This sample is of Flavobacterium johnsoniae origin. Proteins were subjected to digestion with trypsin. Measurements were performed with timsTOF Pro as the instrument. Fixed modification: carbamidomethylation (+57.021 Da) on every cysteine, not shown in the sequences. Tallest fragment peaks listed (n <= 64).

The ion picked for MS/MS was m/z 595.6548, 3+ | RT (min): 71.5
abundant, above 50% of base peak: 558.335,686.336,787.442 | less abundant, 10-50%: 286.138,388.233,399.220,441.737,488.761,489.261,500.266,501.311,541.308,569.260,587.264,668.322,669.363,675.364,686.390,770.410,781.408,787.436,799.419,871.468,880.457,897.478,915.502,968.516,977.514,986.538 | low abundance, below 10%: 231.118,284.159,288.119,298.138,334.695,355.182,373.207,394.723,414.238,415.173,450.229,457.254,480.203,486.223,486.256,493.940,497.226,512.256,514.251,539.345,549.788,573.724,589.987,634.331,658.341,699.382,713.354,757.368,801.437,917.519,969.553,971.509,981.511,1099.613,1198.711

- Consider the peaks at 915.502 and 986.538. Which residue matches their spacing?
  A residue mass of 71.037, that of alanine (A), matches the observed gap of 71.036.

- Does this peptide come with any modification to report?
  Negative.

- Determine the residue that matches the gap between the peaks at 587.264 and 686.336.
  The separation is 99.072, consistent with valine (V) at residue mass 99.068.

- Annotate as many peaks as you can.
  {"388.233": "y3", "501.311": "y4", "558.335": "y5", "686.390": "y6", "787.442": "y7", "915.502": "y8", "986.538": "y9", "1099.613": "y10", "288.119": "b3", "587.264": "b6", "686.336": "b7", "799.419": "b8", "541.308": "y5-NH3", "669.363": "y6-NH3", "770.410": "y7-NH3", "968.516": "y9-H2O", "569.260": "b6-H2O", "668.322": "b7-H2O", "781.408": "b8-H2O", "658.341": "a7", "286.138": "internal DLG", "399.220": "internal LGEV", "414.238": "internal LAQT"}

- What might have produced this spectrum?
  TADLGEVLAQTQGINVR (0.99)